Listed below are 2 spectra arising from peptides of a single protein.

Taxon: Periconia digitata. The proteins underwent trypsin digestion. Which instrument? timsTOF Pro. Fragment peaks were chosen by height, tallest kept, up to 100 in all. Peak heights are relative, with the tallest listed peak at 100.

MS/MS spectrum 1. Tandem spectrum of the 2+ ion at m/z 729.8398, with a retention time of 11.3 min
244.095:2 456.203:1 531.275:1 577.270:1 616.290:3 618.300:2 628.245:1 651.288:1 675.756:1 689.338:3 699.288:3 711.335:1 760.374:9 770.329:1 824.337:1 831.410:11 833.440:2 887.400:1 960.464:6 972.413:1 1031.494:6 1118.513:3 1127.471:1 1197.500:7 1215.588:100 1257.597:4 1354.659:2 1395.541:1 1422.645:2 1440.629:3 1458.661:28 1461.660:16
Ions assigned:
531.275 → y(5)
618.300 → y(6) +S
689.338 → y(7) +A
760.374 → y(8) +A
831.410 → y(9) +A
960.464 → y(10) +E
1031.494 → y(11) +A
1118.513 → y(12) +S
1215.588 → y(13) +P
244.095 → b(2) +NE
628.245 → b(6)
699.288 → b(7) +A
770.329 → b(8) +A
824.337 → b(9)-NH3
1127.471 → b(12)-NH3
1197.500 → b(13)-H2O
1458.661 → prec
456.203 → int(PSAEA)
Suggested sequence: NEPSAEAAASSEAPK
Reliability: confident, 99%

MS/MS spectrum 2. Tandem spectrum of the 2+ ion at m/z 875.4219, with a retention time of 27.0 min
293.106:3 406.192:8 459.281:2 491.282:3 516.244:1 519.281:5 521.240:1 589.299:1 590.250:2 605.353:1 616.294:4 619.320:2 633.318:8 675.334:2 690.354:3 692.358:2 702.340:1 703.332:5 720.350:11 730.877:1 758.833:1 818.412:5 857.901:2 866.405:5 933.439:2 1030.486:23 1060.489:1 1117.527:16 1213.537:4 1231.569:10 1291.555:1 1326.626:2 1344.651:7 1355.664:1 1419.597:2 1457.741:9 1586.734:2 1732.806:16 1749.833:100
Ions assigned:
459.281 → y(4)
619.320 → y(5) +C[Carbamidomethyl]
690.354 → y(6) +A
818.412 → y(7) +Q
933.439 → y(8) +D
1030.486 → y(9) +P
1117.527 → y(10) +S
1231.569 → y(11) +N
616.294 → y(11)(2+)
1344.651 → y(12) +L
1457.741 → y(13) +I
293.106 → b(2) +YE
406.192 → b(3) +I
519.281 → b(4) +L
633.318 → b(5) +N
720.350 → b(6) +S
1060.489 → b(9) +PDQ
1291.555 → b(11) +AC[Carbamidomethyl]
1419.597 → b(12) +Q
1213.537 → y(11)-H2O
1326.626 → y(12)-H2O
702.340 → b(6)-H2O
703.332 → b(6)-NH3
1586.734 → b(14)-NH3
491.282 → a(4)
692.358 → a(6)
866.405 → prec-H2O(2+)
1749.833 → prec
Suggested sequence: YEILNSPDQAC[Carbamidomethyl]QLAK
Reliability: confident, 99%

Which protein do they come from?
14-3-3 domain-containing protein (PDIGIT_LOCUS12876, A0A9W4UN16).

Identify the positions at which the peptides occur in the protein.
YEILNSPDQACQLAK (181-195), NEPSAEAAASSEAPK (239-253).

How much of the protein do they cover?
30 of 268 residues (11%).